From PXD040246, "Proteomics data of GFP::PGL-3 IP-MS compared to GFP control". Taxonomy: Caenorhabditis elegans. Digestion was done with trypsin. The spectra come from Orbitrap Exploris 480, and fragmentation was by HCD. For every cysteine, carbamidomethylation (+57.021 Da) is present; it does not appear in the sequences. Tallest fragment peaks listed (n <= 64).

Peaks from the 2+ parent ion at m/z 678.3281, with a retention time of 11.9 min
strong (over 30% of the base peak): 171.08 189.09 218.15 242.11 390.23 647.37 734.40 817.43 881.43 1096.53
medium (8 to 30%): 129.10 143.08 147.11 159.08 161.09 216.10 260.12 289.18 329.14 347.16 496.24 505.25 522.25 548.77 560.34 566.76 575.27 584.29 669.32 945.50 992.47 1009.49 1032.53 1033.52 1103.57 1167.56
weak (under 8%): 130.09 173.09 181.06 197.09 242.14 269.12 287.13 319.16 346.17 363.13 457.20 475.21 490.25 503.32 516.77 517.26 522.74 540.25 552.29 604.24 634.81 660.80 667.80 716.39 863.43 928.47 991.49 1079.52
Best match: STASQM[Oxidation]SSGITAAK
Confidence in the match: confident, 99%
Modified residues: oxidation on M6; Molecular formula: C53H94N16O23S; Mass error: +1.3 ppm; Share of listed intensity explained: 92%; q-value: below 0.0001; Neutral mass: 1354.642 Da; Residues whose order the peaks leave open: none
Fragment annotation: y1 = 147.11; y2 = 218.15; y3 = 289.18; y4 = 390.23; y5 = 503.32; y6 = 560.34; y7 = 647.37; y8 = 734.40; y9 = 881.43; y10 = 1009.49; y10^2+ = 505.25; y11 = 1096.53; y11^2+ = 548.77; y12 = 1167.56; y12^2+ = 584.29; y13^2+ = 634.81; b2 = 189.09; b3 = 260.12; b4 = 347.16; b5 = 475.21; y1-H2O = 129.10; y1-NH3 = 130.09; y8-H2O = 716.39; y9-CH4SO = 817.43; y9-H2O = 863.43; y10-CH4SO = 945.50; y10-H2O = 991.49; y10-NH3 = 992.47; y10-H2O^2+ = 496.24; y11-CH4SO = 1032.53; y11-CH4SO^2+ = 516.77; y11-NH3^2+ = 540.25; y12-CH4SO = 1103.57; y12-CH4SO^2+ = 552.29; y12-H2O^2+ = 575.27; b2-H2O = 171.08; b3-H2O = 242.11; b4-H2O = 329.14; b5-H2O = 457.20; b6-H2O = 604.24; a2 = 161.09; a4 = 319.16; parent-H2O^2+ = 669.32; internal AA = 143.08; internal AS = 159.08; internal TA = 173.09; internal SQ = 216.10; internal ASQ-H2O = 269.12; internal ASQ = 287.13; internal SQM[Oxidation] = 363.13